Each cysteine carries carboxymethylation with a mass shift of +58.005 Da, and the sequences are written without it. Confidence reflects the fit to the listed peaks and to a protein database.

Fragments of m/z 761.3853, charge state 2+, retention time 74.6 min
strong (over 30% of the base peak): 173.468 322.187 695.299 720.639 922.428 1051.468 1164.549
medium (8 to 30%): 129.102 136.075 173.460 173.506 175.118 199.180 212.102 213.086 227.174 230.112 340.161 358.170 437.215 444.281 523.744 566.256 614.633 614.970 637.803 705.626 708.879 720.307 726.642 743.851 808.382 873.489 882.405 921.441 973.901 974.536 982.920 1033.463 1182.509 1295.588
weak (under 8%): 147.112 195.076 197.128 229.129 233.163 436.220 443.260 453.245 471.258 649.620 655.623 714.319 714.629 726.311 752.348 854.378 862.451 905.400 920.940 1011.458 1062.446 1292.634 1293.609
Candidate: ILLGNEGCGYPSLK [probable, 90%]
Mods: only the fixed ones; Share of listed intensity explained: 11%; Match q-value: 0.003; Order taken from the database: G4-E6, G7-Y10, P11-L13
Peaks accounted for: {"129.102": "y1-H2O", "136.075": "Imm-Y", "147.112": "y1", "199.180": "a2", "227.174": "b2", "444.281": "y4", "882.405": "y8", "1182.509": "y11", "1295.588": "y12"}
Probably co-isolated: AGTQIENIEEDFR, 2+, precursor 761.36. Ions: y1 175.118, b3 230.112, y2 322.187, b4 358.170, y3 437.215, b5 471.258, y4 566.256, y5 695.299, y6 808.382, y7 922.428, y8 1051.468, y9 1164.549

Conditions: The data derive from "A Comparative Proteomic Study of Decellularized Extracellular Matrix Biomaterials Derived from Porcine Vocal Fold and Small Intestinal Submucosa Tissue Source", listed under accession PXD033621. Organism of origin: Sus scrofa. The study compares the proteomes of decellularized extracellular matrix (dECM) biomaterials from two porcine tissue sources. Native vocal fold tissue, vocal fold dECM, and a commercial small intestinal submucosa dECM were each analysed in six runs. Sample details: material: vocal fold; treatment: native (not decellularized). Proteins were subjected to digestion with trypsin. The peptides were measured on Orbitrap Fusion.